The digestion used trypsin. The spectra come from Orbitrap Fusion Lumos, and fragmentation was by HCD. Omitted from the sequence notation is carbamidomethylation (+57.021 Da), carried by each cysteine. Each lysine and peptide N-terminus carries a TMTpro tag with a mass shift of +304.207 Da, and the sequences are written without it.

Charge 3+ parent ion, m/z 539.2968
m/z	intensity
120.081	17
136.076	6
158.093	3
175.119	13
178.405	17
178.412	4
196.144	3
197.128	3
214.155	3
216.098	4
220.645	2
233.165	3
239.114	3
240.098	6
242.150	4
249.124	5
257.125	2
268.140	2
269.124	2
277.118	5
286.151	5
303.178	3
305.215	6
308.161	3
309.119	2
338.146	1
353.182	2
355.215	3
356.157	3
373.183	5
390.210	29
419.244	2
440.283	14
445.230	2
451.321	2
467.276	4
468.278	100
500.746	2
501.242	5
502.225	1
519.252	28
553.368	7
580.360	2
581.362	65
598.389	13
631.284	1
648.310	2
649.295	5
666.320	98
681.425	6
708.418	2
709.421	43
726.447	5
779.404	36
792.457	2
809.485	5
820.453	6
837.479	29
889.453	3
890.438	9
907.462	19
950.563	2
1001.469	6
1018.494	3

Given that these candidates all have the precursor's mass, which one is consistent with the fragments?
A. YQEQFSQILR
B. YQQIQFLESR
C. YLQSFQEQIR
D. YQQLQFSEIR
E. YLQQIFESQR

It is E, YLQQIFESQR.

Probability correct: 0.99
Peak annotations: 120.081: imm F; 136.076: imm Y; 158.093: y1-NH3; 175.119: y1; 214.155: internal LQ-CO; 216.098: internal SQ; 242.150: internal LQ; 249.124: internal FE-CO; 257.125: internal QQ; 277.118: internal FE; 286.151: y2-NH3; 303.178: y2; 305.215: whole tag; 373.183: y3-NH3; 390.210: y3; 440.283: a1; 445.230: y7-H2O²⁺; 468.278: b1; 501.242: y4-H2O; 502.225: y4-NH3; 519.252: y4; 553.368: a2; 581.362: b2; 648.310: y5-H2O; 649.295: y5-NH3; 666.320: y5; 681.425: a3; 709.421: b3; 779.404: y6; 809.485: a4; 820.453: b4-NH3; 837.479: b4; 889.453: y7-H2O; 890.438: y7-NH3; 907.462: y7; 950.563: b5; 1018.494: y8-NH3